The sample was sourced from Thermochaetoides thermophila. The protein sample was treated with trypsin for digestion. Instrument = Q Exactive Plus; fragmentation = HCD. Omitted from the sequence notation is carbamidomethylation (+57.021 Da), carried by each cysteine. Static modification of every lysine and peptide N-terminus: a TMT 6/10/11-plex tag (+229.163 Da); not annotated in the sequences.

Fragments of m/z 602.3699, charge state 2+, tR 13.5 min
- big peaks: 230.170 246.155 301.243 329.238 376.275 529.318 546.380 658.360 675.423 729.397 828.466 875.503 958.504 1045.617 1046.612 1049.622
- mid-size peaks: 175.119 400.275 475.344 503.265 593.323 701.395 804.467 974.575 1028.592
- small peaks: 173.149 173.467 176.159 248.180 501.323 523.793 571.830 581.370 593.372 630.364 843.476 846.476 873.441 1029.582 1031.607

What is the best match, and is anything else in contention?
VAEEAVK (confident, 99%)

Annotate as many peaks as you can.
| m/z | ion |
|---|---|
| 230.170 | whole tag |
| 875.503 | y6 |
| 329.238 | b1 |
| 376.275 | y1 |
| 729.397 | b5 |
| 658.360 | b4 |
| 546.380 | y3 |
| 301.243 | a1 |
| 828.466 | b6 |
| 675.423 | y4 |
| 529.318 | b3 |
| 804.467 | y5 |
| 400.275 | b2 |
| 475.344 | y2 |
| 630.364 | a4 |
| 501.323 | a3 |
Looks chimeric with: TGDVGALDAR (2+, m/z 602.33): y1 175.119, y2 246.155, b3 503.265, y7 701.395, b7 843.476, y9 873.441, b8 958.504